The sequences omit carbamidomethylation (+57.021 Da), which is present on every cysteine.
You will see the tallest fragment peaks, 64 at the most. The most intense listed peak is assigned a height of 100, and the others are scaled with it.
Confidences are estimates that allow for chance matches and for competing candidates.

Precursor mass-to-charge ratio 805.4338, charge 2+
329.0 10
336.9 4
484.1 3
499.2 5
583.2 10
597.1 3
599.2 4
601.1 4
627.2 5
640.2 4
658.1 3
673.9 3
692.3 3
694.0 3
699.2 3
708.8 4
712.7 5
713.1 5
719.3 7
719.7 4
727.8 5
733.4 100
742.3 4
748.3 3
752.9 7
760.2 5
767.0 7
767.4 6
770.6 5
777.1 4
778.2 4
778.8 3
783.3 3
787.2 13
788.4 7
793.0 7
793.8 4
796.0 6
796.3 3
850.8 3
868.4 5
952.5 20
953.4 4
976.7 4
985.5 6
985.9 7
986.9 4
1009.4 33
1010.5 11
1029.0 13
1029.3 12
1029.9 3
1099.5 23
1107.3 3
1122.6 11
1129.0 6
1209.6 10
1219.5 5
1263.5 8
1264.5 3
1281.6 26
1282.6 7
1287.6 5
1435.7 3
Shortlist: {"TAEVSIGPLDQGLPGR": "fairly high", "TAEVSLGPLDQGLPGR": "very low"}
I/L variants: identical fragment masses.
Modified residues: none; Molecular formula: C69H116N20O24; Error: +3.7 ppm; Cleavages seen: 10 of 15
Matched peaks, taking the likeliest candidate: {"y_10": 1009.4, "b_13": 1281.6, "y_9": 952.5, "y_11": 1122.6, "y_10 iso1": 1010.5, "y_3": 329.0, "b_6-H2O": 583.2, "y_12": 1209.6, "b_13-H2O": 1263.5, "b_13 iso1": 1282.6, "y_14++": 719.3, "y_6": 627.2, "y_5": 499.2, "b_9": 868.4, "b_6": 601.1, "y_9 iso1": 953.4, "b_7-H2O": 640.2, "y_7": 742.3, "b_15": 1435.7, "precursor-H2O++": 796.3}

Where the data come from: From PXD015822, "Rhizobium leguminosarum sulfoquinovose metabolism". The sample was sourced from Rhizobium cf. leguminosarum. The sample: material: whole cell lysate; treatment: sulfoquinovose. Proteolysis: trypsin. The spectra come from LTQ Orbitrap Elite, and fragmentation was by CID. Fragment tolerance: 0.5 m/z.